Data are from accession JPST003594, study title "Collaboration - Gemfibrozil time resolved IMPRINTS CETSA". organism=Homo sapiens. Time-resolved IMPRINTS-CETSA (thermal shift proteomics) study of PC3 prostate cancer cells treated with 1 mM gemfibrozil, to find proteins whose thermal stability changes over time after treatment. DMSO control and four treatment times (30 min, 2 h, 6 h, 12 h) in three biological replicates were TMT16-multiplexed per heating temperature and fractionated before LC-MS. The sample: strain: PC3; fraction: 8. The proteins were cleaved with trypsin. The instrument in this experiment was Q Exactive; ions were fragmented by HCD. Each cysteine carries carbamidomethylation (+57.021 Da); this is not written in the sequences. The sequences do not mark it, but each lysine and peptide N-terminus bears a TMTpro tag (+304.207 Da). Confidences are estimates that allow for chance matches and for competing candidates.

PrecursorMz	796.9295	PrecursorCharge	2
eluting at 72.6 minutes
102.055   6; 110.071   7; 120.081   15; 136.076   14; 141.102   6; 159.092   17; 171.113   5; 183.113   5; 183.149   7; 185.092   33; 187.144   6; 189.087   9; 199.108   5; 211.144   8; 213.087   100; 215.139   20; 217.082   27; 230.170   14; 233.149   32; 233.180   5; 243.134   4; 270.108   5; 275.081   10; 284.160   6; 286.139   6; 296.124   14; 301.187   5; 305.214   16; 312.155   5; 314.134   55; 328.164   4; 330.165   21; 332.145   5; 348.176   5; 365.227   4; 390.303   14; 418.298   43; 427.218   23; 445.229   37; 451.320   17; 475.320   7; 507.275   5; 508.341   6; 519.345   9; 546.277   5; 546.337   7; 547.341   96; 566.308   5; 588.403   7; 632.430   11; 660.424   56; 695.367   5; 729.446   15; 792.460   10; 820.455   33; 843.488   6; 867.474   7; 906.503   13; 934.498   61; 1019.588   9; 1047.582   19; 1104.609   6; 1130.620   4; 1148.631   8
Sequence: LEICNLTPDTL (almost certain, 99%)
Modified residues: only the fixed ones; Mass error: -0.5 ppm; Share of listed intensity explained: 78%; Bonds covered: 9 of 10; Precursor neutral mass: 1591.844 Da; Termini: one end was not made by the enzyme
Fragment matches: 233.15 y2; 348.18 y3; 445.23 y4; 546.28 y5; 418.30 b1; 547.34 b2; 660.42 b3; 820.46 b4; 934.50 b5; 1047.58 b6; 1148.63 b7; 215.14 y2-H2O; 330.17 y3-H2O; 427.22 y4-H2O; 1130.62 b7-H2O; 390.30 a1; 519.35 a2; 632.43 a3; 792.46 a4; 906.50 a5; 1019.59 a6; 171.11 internal-TP-CO; 185.09 internal-PD-CO; 189.09 internal-DT-CO; 199.11 internal-TP; 213.09 internal-PD; 217.08 internal-DT; 243.13 internal-EI; 275.08 internal-CN; 296.12 internal-TPD-H2O; 314.13 internal-TPD; 102.06 imm(E); 305.21 intact tag